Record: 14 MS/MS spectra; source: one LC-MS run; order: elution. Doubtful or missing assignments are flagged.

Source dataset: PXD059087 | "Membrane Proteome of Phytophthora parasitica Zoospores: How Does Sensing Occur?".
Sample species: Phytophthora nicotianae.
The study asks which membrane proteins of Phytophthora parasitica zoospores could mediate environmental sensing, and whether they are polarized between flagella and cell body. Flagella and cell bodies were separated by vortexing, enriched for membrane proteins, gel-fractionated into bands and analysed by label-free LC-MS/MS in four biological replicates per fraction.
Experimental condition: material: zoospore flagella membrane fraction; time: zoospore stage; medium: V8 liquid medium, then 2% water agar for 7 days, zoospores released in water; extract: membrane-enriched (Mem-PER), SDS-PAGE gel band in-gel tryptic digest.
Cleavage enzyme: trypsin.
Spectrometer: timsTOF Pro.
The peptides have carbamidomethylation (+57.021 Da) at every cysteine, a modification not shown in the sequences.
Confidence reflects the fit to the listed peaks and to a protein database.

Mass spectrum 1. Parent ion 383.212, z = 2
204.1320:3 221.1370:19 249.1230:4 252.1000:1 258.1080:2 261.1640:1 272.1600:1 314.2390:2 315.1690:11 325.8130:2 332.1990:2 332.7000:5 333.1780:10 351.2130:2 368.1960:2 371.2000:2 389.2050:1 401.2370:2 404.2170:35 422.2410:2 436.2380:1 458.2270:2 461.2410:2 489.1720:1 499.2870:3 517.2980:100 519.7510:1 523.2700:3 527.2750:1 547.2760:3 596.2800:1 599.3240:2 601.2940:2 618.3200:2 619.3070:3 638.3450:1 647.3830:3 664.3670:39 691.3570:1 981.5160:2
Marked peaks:
204.13 y2
333.18 y3
404.22 y4
517.30 y5
664.37 y6
249.12 b2
619.31 b6
315.17 y3-H2O
499.29 y5-H2O
601.29 b6-H2O
258.11 int(AEG)
332.20 int(FIA)
461.24 int(FIAE)
Peptide call: TFIAEGK
ID confidence: 0.95
Modifications: none
Molecular formula: C35H56N8O11
Bonds covered: 6 of 6
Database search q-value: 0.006
Residues whose order the peaks leave open: none

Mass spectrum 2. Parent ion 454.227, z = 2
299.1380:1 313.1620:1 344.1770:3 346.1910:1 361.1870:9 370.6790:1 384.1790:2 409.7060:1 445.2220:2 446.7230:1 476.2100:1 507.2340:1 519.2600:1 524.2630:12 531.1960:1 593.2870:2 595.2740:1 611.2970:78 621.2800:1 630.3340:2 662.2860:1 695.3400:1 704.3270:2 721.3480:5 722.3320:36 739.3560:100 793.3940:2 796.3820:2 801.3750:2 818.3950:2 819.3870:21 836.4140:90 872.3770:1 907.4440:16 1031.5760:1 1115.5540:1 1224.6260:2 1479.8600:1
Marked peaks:
524.26 y3
611.30 y4
739.36 y5
836.41 y6
344.18 y2-NH3
507.23 y3-NH3
593.29 y4-H2O
721.35 y5-H2O
722.33 y5-NH3
818.40 y6-H2O
819.39 y6-NH3
409.71 y6-H2O++
445.22 p-H2O++
907.44 p
Peptide call: APQSYWR
ID confidence: 0.90
Modifications: none
Molecular formula: C42H58N12O11
Bonds covered: 4 of 6
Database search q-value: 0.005
Residues whose order the peaks leave open: Y5-R7

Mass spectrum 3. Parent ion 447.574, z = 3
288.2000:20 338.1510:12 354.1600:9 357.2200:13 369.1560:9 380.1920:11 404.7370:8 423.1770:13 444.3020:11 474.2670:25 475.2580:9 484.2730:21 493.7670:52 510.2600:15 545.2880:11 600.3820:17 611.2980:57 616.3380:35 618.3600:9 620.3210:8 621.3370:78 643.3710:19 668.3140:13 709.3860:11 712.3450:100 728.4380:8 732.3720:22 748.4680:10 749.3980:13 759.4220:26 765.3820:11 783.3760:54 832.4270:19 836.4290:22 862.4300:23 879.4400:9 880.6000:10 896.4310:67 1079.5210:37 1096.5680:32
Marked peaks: none made
Peptide call: unidentified

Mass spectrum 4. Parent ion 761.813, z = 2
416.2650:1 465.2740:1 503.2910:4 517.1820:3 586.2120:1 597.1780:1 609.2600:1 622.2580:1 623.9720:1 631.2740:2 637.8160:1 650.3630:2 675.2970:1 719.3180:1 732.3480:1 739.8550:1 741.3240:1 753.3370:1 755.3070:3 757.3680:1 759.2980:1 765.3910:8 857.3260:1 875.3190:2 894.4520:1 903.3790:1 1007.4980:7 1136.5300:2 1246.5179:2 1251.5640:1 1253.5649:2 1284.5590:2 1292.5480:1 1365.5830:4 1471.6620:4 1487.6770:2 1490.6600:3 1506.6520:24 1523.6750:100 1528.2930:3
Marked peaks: none made
Peptide call: no confident match

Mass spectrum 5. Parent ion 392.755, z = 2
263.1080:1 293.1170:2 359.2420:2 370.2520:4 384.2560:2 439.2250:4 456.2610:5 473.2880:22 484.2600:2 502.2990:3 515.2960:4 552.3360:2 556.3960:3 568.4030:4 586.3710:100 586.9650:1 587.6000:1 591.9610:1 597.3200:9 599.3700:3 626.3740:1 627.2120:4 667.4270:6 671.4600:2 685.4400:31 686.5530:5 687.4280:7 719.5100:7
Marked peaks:
359.24 y3
473.29 y4
586.37 y5
685.44 y6
456.26 y4-NH3
Peptide call: VVLNLAR
ID confidence: 0.85
Other contenders: something unlisted [0.15]
Modifications: none
Molecular formula: C35H65N11O9
Bonds covered: 4 of 6
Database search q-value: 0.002
Residues whose order the peaks leave open: L5-R7

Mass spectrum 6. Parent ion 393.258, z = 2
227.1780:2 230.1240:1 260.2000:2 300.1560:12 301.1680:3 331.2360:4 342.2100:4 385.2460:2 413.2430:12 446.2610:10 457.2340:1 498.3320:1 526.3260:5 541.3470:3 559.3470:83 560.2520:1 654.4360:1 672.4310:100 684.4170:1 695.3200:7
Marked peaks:
260.20 y2
331.24 y3
446.26 y4
559.35 y5
672.43 y6
227.18 b2
526.33 b5
498.33 a5
300.16 int(IDA)
413.24 int(LIDA)
Peptide call: ILIDAIK
ID confidence: 0.90
Modifications: none
Molecular formula: C37H68N8O10
Bonds covered: 5 of 6
Residues whose order the peaks leave open: I6-K7

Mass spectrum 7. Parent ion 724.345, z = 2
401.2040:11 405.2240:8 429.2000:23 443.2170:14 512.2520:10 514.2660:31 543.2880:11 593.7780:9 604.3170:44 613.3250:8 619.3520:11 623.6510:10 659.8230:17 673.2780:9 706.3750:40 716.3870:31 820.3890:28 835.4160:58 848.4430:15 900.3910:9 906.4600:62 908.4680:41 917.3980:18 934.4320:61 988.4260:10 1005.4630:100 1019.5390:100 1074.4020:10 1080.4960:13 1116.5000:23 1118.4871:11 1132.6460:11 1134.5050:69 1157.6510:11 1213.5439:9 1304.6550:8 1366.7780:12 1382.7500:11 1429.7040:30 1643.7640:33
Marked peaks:
604.32 y5
820.39 y7
934.43 y8
1005.46 y9
1134.51 y10
659.82 y12++
443.22 b4
917.40 y8-NH3
1116.50 y10-H2O
Peptide call: (ac)-SAIEANSEPSSWK
ID confidence: 0.98
Modifications: acetylation on the N-terminus
Molecular formula: C62H94N16O24
Bonds covered: 6 of 12
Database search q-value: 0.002
Residues whose order the peaks leave open: A2-I3, S7-E8, P9-K13

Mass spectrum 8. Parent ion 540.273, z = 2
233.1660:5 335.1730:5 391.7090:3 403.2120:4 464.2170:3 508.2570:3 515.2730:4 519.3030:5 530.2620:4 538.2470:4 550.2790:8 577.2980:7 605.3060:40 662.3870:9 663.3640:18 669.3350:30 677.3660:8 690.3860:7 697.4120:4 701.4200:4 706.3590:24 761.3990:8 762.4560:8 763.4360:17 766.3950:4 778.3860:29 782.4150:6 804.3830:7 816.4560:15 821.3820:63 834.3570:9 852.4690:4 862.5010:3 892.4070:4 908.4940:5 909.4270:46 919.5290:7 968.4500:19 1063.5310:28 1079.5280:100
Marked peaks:
403.21 y3
550.28 y4
663.36 y5
778.39 y6
909.43 y7
530.26 b5
892.41 y7-NH3
Peptide call: AVMDLFNNR
ID confidence: 0.90
Modifications: none
Molecular formula: C46H74N14O14S
Bonds covered: 5 of 8
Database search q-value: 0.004
Residues whose order the peaks leave open: A1-V2, N7-R9

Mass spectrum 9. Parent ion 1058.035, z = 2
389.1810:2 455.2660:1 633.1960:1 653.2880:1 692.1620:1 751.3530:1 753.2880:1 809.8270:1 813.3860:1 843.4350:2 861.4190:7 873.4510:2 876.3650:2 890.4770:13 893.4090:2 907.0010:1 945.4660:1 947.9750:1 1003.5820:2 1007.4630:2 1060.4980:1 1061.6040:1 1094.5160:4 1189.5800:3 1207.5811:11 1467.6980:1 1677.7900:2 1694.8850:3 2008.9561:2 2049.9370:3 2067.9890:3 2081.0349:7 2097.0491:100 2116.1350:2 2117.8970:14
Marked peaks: none made
Peptide call: none found

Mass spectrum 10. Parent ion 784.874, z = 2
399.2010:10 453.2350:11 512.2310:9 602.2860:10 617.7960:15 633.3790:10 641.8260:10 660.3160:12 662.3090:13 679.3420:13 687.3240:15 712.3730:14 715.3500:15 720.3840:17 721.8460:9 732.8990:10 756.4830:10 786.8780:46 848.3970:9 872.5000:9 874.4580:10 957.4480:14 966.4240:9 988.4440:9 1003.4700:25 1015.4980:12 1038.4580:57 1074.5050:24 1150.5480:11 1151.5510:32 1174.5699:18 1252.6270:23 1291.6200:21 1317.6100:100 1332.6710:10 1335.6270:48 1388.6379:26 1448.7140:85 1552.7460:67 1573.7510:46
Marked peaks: none made
Peptide call: unknown

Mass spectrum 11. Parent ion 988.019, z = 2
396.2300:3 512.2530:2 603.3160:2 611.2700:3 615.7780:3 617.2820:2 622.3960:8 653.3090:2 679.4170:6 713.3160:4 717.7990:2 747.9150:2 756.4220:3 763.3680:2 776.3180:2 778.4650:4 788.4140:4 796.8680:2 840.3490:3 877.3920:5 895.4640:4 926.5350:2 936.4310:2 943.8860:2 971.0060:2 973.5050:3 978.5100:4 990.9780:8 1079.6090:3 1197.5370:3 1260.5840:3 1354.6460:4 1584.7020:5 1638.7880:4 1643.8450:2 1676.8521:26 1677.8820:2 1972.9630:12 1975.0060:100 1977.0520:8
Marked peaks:
611.27 y5
1197.54 y12
1676.85 y17
895.46 y18++
396.23 b4
622.40 b6
679.42 b7
Peptide call: GQIPLIGVGGVSTGQDAYDK
ID confidence: 0.80
Other contenders: something unlisted [0.20]

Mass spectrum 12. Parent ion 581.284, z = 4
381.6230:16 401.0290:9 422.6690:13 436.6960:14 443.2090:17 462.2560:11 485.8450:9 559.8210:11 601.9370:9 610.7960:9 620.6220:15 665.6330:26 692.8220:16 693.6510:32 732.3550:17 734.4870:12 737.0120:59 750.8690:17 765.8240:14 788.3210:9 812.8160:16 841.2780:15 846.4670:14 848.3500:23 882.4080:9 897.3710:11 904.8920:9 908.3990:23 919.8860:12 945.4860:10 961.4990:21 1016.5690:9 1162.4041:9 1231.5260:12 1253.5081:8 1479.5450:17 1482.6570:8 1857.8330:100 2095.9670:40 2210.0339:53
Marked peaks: none made
Peptide call: no peptide assigned

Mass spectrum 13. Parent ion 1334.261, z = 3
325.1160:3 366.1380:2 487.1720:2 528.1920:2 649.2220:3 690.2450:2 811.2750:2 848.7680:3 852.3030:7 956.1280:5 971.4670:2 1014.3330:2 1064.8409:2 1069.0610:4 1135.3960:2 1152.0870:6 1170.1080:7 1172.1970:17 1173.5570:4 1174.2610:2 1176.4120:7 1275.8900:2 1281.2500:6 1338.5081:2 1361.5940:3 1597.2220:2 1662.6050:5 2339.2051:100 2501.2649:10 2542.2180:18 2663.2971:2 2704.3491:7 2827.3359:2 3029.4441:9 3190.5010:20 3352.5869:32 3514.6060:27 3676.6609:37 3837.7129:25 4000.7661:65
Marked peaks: none made
Peptide call: not identified

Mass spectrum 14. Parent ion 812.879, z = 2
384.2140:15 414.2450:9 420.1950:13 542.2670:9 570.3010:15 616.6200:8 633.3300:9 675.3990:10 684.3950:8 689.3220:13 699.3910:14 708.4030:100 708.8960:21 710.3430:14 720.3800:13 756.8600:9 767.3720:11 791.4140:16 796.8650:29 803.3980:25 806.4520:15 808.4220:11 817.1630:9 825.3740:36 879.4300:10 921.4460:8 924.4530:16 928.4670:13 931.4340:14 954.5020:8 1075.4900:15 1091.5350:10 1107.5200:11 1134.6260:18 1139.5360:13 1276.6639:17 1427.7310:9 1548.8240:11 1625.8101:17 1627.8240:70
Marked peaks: none made
Peptide call: unknown